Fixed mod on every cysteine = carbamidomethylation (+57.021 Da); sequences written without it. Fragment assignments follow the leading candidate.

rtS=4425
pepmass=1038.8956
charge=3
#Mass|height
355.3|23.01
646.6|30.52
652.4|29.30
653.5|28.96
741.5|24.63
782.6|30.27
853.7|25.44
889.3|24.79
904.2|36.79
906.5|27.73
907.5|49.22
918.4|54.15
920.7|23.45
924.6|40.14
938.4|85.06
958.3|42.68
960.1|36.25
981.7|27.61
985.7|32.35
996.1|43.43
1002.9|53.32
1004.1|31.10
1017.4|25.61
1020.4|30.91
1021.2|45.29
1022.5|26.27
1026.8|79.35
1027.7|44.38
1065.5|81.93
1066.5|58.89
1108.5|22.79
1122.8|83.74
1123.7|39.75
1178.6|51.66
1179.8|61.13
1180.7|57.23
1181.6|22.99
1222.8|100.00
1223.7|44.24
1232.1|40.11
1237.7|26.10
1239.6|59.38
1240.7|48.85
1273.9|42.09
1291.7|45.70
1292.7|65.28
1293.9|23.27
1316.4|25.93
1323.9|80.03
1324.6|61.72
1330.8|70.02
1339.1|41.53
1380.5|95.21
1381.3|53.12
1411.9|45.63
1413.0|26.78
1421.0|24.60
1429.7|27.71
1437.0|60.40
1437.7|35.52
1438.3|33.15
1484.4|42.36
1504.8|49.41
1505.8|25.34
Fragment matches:
| m/z | ion |
|---|---|
| 1380.5 | y24^2 |
| 938.4 | y16^2 |
| 1122.8 | y19^2 |
| 1065.5 | y8 |
| 1323.9 | y23^2 |
| 1437.0 | y25^2 |
| 1239.6 | b11 |
| 1066.5 | y8 iso1 |
| 918.4 | y7 |
| 1178.6 | y9 |
| 1504.8 | y13 |
| 1240.7 | b11 iso1 |
| 1291.7 | y10 |
| 996.1 | y26^3 |
| 958.3 | y25^3 |
| 1484.4 | b26^2 |
| 1339.1 | b24^2 |
| 1232.1 | b22^2 |
| 652.4 | y5 |
| 1429.7 | y12-H2O |
| 1237.7 | y21^2 |
| 853.7 | b16-H2O^2 or b16-NH3^2 |
| 1505.8 | y13 iso1 |
| 889.3 | y15^2 |
| 920.7 | y24^3 |
| 355.3 | b3 |
| 1108.5 | b10-NH3 |
Peptide call: QLLLTADDRVNPCIGGVILFHETLYQK isolated at M+1 [50%]; QLLLTADDRVN[Deamidated]PCIGGVILFHETLYQK [20%]; Q[Deamidated]LLLTADDRVNPCIGGVILFHETLYQK [15%]
Source protein: Fructose-bisphosphate aldolase A (ALDOA, P04075)
Protein's organism: Homo sapiens

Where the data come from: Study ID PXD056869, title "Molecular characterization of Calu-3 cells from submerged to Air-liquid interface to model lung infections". Sample origin: Homo sapiens. Cells lysed in 8 M urea, sonicated, reduced with DTT, alkylated with IAA, trypsin digested, C18 desalted. EASY-Spray C18 50 cm nLC1000, 80 min gradient, Orbitrap Velos, CID top 20 DDA. Conditions of this sample: strain: Calu-3; material: lung epithelial cells. Peptides were produced with trypsin as the protease. Fragmentation by CID; spectra measured on LTQ Orbitrap Velos. Fragment tolerance: 0.5 m/z.